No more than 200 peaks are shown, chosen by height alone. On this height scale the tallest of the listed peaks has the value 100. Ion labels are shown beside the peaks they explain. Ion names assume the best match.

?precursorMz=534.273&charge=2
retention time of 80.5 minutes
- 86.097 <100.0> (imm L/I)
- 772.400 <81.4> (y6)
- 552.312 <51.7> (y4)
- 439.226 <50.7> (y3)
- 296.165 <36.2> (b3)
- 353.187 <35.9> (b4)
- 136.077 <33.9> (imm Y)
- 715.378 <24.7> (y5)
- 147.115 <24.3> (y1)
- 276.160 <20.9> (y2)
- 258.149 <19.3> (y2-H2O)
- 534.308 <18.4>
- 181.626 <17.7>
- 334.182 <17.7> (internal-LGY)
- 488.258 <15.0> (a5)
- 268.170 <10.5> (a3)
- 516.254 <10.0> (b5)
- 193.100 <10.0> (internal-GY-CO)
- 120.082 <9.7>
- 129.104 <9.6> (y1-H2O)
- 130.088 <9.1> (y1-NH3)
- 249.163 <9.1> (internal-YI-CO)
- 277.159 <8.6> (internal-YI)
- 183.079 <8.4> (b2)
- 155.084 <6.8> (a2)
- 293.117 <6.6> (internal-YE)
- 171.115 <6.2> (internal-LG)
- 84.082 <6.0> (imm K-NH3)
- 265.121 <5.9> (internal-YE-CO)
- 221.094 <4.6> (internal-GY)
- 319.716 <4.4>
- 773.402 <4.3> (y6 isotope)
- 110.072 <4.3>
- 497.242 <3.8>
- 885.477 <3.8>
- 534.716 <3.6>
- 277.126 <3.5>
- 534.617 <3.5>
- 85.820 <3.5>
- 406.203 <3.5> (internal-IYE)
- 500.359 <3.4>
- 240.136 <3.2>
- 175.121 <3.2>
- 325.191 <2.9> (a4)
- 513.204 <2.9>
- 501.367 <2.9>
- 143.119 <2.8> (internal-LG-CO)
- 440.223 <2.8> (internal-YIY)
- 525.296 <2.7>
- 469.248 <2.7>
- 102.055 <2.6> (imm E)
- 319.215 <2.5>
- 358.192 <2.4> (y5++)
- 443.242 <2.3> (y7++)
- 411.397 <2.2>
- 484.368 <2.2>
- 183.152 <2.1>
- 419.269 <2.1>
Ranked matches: {"(pyro)-QALGYIYEK": "99%"}
Mods: cyclisation to pyroglutamate on the N-terminus
Chemical formula: C51H74N10O15
Calculated mass: 1066.5335 Da
Bond coverage: 7 of 8
Order not shown by the fragments: Q1-A2

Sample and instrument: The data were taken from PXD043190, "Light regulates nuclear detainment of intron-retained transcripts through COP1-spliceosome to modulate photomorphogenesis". The sample was obtained from Arabidopsis thaliana. Conditions of this sample: genotype: DCS1 overexpression (YFP tag); treatment: immunoprecipitation bait DCS1 (YFP tag). Protease used: trypsin. The instrument in this experiment was Orbitrap Fusion; ions were fragmented by HCD.